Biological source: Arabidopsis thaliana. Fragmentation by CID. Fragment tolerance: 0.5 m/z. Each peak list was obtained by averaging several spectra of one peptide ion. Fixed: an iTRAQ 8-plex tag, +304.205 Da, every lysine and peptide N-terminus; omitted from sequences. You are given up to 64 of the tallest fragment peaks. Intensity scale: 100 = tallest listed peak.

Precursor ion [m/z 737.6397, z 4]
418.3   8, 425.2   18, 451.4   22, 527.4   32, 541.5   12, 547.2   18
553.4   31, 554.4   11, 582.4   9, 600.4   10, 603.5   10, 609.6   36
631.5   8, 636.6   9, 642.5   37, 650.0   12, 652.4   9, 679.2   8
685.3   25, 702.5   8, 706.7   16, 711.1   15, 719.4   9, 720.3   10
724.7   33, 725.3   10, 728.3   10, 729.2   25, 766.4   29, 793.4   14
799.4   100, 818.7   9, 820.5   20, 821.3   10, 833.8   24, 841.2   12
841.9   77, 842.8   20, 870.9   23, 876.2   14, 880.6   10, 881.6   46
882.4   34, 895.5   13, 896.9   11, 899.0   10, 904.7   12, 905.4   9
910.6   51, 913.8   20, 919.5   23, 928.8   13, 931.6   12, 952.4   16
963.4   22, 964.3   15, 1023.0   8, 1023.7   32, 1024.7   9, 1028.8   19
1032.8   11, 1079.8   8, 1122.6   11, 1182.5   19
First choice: LASSQTEADKWVQENVQSYR (confidence 0.99)
PTMs: only the fixed ones | Chemical formula: C114[13C]14H203N35[15N]2O42 | Calculated monoisotopic mass: 2946.5297 Da | Backbone bonds with an ion: 10 of 19 | Protein: Glucan endo-1,3-beta-glucosidase, acidic isoform (BG2, P33157) | Location: 93-112 | Organism: Arabidopsis thaliana
Peak assignments: 425.2 -> y3, 553.4 -> y4, 652.4 -> y5, 766.4 -> y6, 895.5 -> y7, 1023.7 -> y8, 1122.6 -> y9, 928.8 -> y12²⁺, 1028.8 -> y14²⁺, 418.3 -> b1, 913.8 -> b11²⁺, 963.4 -> b12²⁺, 820.5 -> b10²⁺ or y18³⁺, 554.4 -> y4 13C, 1024.7 -> y8 13C